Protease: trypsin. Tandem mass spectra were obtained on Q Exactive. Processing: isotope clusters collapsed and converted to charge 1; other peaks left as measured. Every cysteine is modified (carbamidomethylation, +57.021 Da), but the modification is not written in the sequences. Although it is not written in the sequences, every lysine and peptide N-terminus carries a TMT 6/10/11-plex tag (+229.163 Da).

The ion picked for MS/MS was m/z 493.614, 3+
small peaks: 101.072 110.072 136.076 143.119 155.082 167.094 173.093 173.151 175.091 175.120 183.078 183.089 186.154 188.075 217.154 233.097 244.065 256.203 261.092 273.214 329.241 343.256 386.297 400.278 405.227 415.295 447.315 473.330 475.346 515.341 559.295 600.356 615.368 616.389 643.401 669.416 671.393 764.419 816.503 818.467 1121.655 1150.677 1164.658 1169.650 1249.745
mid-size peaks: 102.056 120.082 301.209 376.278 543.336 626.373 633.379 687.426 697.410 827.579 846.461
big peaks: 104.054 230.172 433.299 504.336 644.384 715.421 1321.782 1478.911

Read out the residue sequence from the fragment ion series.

The neutral mass calculated from the precursor m/z 493.614 and charge 3+ is 1477.820 Da.

The y ions, taken from the C-terminus, build up from water plus a proton (19.018):
y1 376.278: +357.260 = K(+229.16)
y2 433.299: +57.021 = G
y3 504.336: +71.037 = A
y4 633.379: +129.043 = E
y5 764.419: +131.040 = M
Whole peptide (MH+) minus the last y ion: 714.41 = an open gap

We read the b series from the N-terminus, starting from a proton (1.007):
b1 301.209: +300.202 = A with the terminal +229.16
b3 543.336: +242.127 = a gap that fits E + L/I (order open)
b4 644.384: +101.048 = T
b5 715.421: +71.037 = A
b6 846.461: +131.040 = M

What the steps support is A[242.127 Da]TAMEAGK; they leave the rest open.

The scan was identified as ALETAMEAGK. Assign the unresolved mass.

242.127: LE, 242.127 by calculation
Whole peptide: calculated 1477.822 Da, measured 1477.820.

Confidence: 99%
Labelled peaks: 102.056 (imm. E) | 104.054 (imm. M) | 155.082 (internal-TA-18) | 173.093 (internal-TA) | 217.154 (y2^2+) | 230.172 (whole tag) | 233.097 (internal-ME-28) | 261.092 (internal-ME) | 273.214 (a1) | 301.209 (b1) | 376.278 (y1) | 386.297 (a2) | 433.299 (y2) | 504.336 (y3) | 515.341 (a3) | 543.336 (b3) | 615.368 (y4-18) | 616.389 (a4) | 626.373 (b4-18) | 633.379 (y4) | 644.384 (b4) | 687.426 (a5) | 697.410 (b5-18) | 715.421 (b5) | 764.419 (y5) | 818.467 (a6) | 846.461 (b6)